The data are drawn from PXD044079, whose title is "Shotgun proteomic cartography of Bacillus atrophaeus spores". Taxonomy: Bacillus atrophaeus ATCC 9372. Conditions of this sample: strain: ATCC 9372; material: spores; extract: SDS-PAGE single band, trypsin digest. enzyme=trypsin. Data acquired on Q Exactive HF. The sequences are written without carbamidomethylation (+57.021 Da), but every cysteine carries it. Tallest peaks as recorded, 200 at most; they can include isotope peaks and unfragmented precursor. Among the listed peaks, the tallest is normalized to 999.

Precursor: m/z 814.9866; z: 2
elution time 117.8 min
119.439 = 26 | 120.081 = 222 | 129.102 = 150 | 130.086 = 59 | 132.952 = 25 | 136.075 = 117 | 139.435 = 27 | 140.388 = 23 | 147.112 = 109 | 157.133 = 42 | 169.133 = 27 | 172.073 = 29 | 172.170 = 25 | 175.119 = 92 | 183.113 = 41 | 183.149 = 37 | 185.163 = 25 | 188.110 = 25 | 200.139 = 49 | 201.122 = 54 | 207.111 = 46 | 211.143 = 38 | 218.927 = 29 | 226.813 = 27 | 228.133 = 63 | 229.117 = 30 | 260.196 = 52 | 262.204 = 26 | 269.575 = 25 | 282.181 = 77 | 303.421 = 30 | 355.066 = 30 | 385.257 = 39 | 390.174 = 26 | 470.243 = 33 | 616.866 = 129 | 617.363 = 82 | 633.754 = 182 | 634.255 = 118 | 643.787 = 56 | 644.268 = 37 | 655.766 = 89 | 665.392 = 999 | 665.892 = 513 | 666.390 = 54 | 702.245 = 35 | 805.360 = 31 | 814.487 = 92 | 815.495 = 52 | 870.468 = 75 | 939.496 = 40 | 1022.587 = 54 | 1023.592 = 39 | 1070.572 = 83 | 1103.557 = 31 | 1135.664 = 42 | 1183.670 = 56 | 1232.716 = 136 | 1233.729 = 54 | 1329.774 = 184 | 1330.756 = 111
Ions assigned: y1 +K (147.112); y2 +I (260.196); y9 (1022.587); y10 +L (1135.664); y11 +P (1232.716); y11++ (616.866); y12 +P (1329.774); y12++ (665.392); y1-H2O (129.102); y1-NH3 (130.086); b3-H2O (282.181); internal SI-H2O (183.113); internal IP-CO (183.149); internal SI (201.122); internal IP (211.143); Imm-F (120.081); y11++ iso1 (617.363); y12++ iso1 (665.892); y12++ iso2 (666.390); y9 iso1 (1023.592); y11 iso1 (1233.729)
Interpretation: VSIPPLSNTFISLIK
Certainty: 0.90
PTMs: none
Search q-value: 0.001
Protein: Cystine ABC transporter (Permease) (BATR1942_20475, A0ABN3ZG70)
Organism: Bacillus atrophaeus